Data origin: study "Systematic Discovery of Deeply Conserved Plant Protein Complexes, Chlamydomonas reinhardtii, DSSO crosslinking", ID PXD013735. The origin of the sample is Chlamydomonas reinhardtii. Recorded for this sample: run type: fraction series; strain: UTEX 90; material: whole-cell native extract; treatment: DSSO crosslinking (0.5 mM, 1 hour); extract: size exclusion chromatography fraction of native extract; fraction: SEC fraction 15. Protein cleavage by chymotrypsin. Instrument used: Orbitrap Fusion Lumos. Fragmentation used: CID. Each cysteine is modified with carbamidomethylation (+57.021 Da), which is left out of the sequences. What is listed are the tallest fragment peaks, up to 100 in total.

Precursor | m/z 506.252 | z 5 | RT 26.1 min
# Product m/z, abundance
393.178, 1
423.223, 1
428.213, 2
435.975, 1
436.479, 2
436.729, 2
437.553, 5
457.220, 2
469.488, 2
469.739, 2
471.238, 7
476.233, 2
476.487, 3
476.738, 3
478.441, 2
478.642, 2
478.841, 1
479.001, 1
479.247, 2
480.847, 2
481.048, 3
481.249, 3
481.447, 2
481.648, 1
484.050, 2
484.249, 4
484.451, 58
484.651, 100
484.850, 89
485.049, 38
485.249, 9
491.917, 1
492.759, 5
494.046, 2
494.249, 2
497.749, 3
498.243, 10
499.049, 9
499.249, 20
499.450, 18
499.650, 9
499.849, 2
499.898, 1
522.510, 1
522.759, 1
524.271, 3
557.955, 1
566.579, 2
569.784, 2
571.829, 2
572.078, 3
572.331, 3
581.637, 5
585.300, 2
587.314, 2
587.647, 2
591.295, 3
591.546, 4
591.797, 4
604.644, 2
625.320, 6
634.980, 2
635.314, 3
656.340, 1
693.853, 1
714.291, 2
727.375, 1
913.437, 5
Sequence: MDRAKEERERGVTIACTTKEF
Chance of being right: 90%
Lower-ranked matches: n/a
Elemental formula: C104H175N33O36S2
Bonds covered: 6 of 20
Measured neutral mass: 2526.224 Da
Peak assignments: 423.223 -> y3, 524.271 -> y4, 625.320 -> y5, 393.178 -> y6++, 585.300 -> y10++, 557.955 -> b14+++, 581.637 -> b15+++, 634.980 -> b16+++, 476.233 -> y8-H2O++, 635.314 -> b16+++ iso1